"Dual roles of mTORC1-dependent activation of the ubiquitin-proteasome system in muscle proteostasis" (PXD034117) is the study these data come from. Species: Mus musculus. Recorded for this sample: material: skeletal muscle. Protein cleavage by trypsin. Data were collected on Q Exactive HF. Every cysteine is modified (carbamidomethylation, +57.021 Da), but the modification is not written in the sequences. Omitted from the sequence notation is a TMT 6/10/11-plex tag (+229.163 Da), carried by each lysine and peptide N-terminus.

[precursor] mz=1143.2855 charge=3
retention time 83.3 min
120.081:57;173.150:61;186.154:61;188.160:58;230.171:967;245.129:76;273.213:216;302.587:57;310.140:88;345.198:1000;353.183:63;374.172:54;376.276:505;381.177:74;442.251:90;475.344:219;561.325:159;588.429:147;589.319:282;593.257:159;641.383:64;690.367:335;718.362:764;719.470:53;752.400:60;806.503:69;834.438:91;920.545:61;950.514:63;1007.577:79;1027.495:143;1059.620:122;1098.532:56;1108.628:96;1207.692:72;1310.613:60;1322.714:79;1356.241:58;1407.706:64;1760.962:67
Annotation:
120.08 → immonium F
230.17 → whole tag
245.13 → PF internal
310.14 → PPD internal
345.20 → b1
374.17 → PFE internal
376.28 → y1
381.18 → PPDA internal
442.25 → b2
475.34 → y2
561.33 → a3
588.43 → y3
589.32 → b3
593.26 → PPDAPD internal
641.38 → APDK internal
690.37 → a4
718.36 → b4
719.47 → y4
806.50 → y5
834.44 → b11++
920.55 → y6
1007.58 → y7
1027.50 → b7
1059.62 → y15++
1098.53 → b8
1108.63 → y8
1207.69 → y9
1310.61 → b10
1322.71 → y10
1760.96 → y14
Proposed peptide: DPFEPPDAPDKPIVEDVTSNSMLVK (99%)
Mods: only the fixed ones
Formula: C145[13C]12H250N31[15N]3O48S
Error: +4.2 ppm
Share of listed intensity explained: 89%
Source protein: Titin (Ttn, A2ASS6)
Residues: 16687-16711
Species: Mus musculus
Observed mass: 3426.835 Da